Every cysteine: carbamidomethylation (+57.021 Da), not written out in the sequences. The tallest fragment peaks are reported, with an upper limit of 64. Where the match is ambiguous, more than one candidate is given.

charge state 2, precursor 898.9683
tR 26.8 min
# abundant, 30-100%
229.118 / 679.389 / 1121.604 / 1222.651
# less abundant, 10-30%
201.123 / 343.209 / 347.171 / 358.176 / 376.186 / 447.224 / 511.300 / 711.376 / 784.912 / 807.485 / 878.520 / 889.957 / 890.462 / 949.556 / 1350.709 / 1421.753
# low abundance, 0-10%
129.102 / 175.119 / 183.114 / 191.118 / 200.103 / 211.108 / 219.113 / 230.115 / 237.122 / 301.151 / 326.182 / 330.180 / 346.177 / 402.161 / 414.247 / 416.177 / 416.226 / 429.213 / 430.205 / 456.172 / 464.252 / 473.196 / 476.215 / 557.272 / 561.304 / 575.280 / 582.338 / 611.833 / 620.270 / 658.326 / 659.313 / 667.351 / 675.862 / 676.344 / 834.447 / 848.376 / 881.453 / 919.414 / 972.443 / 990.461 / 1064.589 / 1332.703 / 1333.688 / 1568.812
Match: EVFAQTGDAAKPAPAPAR, very strong, 99%
Mods: none; Theoretical neutral mass: 1795.9217 Da; Precursor error: +0.2 ppm; Intensity explained: 91%; Backbone bonds with an ion: 16 of 17; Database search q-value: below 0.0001; Order not fixed by the main ion series: P16-A17
Peak labels: 175.119 (y(1)) | 343.209 (y(3)) | 414.247 (y(4)) | 511.300 (y(5)) | 582.338 (y(6)) | 679.389 (y(7)) | 807.485 (y(8)) | 878.520 (y(9)) | 949.556 (y(10)) | 1064.589 (y(11)) | 1121.604 (y(12)) | 561.304 (y(12)(2+)) | 1222.651 (y(13)) | 611.833 (y(13)(2+)) | 1350.709 (y(14)) | 675.862 (y(14)(2+)) | 1421.753 (y(15)) | 711.376 (y(15)(2+)) | 1568.812 (y(16)) | 784.912 (y(16)(2+)) | 834.447 (y(17)(2+)) | 229.118 (b(2)) | 376.186 (b(3)) | 447.224 (b(4)) | 575.280 (b(5)) | 848.376 (b(8)) | 919.414 (b(9)) | 990.461 (b(10)) | 326.182 (y(3)-NH3) | 1332.703 (y(14)-H2O) | 1333.688 (y(14)-NH3) | 667.351 (y(14)-NH3(2+)) | 211.108 (b(2)-H2O) | 358.176 (b(3)-H2O) | 429.213 (b(4)-H2O) | 557.272 (b(5)-H2O) | 658.326 (b(6)-H2O) | 972.443 (b(10)-H2O) | 201.123 (a(2)) | 889.957 (parent-H2O(2+)) | 890.462 (parent-NH3(2+)) | 191.118 (int FA-CO) | 200.103 (int AQ) | 219.113 (int FA) | 230.115 (int QT) | 301.151 (int AQT) | 347.171 (int FAQ) | 402.161 (int QTGD)

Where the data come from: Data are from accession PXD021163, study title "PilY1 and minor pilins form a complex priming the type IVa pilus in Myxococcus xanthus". Source species: Myxococcus xanthus DK 1622. Sample conditions: strain: DK1622 derivative. Proteins were digested with trypsin. MS/MS acquired on Q Exactive.